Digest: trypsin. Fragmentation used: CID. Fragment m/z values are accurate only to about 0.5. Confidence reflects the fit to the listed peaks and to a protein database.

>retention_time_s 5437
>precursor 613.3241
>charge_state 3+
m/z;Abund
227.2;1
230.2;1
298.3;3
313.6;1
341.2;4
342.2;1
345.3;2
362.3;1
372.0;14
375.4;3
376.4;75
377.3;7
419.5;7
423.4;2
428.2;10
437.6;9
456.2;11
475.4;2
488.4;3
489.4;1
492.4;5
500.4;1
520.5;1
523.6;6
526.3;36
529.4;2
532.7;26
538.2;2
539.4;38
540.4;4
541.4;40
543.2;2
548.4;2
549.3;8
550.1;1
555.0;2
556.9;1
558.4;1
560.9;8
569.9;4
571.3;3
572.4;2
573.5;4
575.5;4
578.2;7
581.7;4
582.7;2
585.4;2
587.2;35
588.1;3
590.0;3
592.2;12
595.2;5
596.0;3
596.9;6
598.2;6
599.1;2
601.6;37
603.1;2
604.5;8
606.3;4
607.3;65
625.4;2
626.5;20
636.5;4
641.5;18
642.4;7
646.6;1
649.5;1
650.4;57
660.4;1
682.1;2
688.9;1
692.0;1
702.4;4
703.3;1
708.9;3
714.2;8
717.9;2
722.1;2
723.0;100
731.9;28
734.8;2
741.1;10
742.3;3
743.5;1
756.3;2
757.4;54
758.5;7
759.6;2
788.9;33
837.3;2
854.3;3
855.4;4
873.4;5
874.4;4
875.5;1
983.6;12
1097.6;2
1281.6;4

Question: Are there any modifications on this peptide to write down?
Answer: Yes, specifically a TMT 6/10/11-plex tag on the N-terminus and a TMT 6/10/11-plex tag on K12.

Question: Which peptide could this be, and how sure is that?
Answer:
  (tmt)-ALDLDPENDSYK(tmt) - almost certain

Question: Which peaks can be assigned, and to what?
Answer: y1 at 376.4; y1 M+1 at 377.3; b6++ or y5++ at 428.2; b7++ at 492.4; b3 at 529.4; y7-H2O++ or y7-NH3++ at 532.7; y2 at 539.4; y7++ at 541.4; b8++ at 549.3; y3 at 626.5; b10-H2O++ at 641.5; b10++ at 650.4; b11-H2O++ at 723.0; b11++ at 731.9; b5 at 757.4; b5 M+1 at 758.5; b7 at 983.6; b10-H2O at 1281.6

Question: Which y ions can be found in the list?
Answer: y1, y2, y3 and y7.

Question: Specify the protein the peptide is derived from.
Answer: Small glutamine-rich tetratricopeptide repeat-containing protein beta (Sgtb, Q8VD33), residues 179 to 190.

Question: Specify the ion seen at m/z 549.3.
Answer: The m/z 549.3 peak is b8++, meaning the first 8 residues (ALDLDPEN), charge 2+.